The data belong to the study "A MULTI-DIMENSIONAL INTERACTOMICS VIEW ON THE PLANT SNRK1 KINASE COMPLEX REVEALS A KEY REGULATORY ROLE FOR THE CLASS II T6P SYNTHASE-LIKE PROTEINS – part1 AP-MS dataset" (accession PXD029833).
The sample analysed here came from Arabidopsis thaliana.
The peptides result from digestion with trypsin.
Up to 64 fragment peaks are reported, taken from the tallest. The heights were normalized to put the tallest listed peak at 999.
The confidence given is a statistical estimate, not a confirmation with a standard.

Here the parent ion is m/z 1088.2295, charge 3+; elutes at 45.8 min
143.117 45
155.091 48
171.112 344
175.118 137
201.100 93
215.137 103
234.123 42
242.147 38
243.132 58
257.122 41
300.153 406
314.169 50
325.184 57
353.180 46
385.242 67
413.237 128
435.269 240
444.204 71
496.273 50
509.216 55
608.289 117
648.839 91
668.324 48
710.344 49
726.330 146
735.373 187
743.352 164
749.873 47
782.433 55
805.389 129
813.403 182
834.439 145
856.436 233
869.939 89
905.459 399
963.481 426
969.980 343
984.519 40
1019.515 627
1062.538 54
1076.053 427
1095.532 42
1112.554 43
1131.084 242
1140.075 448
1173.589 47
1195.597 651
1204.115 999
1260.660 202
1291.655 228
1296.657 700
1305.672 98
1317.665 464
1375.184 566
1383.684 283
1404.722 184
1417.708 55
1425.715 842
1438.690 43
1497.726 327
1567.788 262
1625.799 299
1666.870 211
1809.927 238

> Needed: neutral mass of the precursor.
3261.667 Da, the result of (m/z minus 1.00728) times 3.

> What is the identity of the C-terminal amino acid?
Arginine, symbol R.

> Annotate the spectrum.
y1 +R 175.118 | y3 +FI 435.269 | y6 +QGD 735.373 | y7 +V 834.439 | y8 +E 963.481 | y9 +V 1062.538 | y11 +PH 1296.657 | y11^2+ 648.839 | y12 +S 1383.684 | y13 +N 1497.726 | y14 +Q 1625.799 | y14^2+ 813.403 | y15^2+ +L 869.939 | y16 +A 1809.927 | y16^2+ 905.459 | y17^2+ +E 969.980 | y18^2+ +V 1019.515 | y19^2+ +I 1076.053 | y20^2+ +Q 1140.075 | y21^2+ +Q 1204.115 | y22^2+ +I 1260.660 | y23^2+ +N 1317.665 | y24^2+ +D 1375.184 | y25^2+ +T 1425.715 | b2 +VA 171.112 | b3 +E 300.153 | b4 +L 413.237 | b7 +TDN 743.352 | b8 +I 856.436 | b10 +QQ 1112.554 | y20-H2O^2+ 1131.084 | y21-NH3^2+ 1195.597 | b5-H2O 496.273 | b7-NH3 726.330 | b10-NH3 1095.532 | a2 143.117 | a4 385.242 | internal-LT 215.137 | internal-IQ 242.147 | internal-EL 243.132 | internal-QQ 257.122 | internal-AEL 314.169 | internal-LTDN 444.204

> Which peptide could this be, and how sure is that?
1) VAELTDNIQQIVEALQNSPHVEVQGDFIR: firm, 99%

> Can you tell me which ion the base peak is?
m/z: 1204.115 | Ion: y21^2+ | Description: the last 21 residues (QQIVEALQNSPHVEVQGDFIR), charge 2+

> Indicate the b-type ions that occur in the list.
b2, b3, b4, b7, b8 and b10.

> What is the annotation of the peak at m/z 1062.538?
Peak at m/z 1062.538, assigned y9: the last 9 residues (VEVQGDFIR), charge 1+.

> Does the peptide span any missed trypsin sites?
Missed cleavages: none.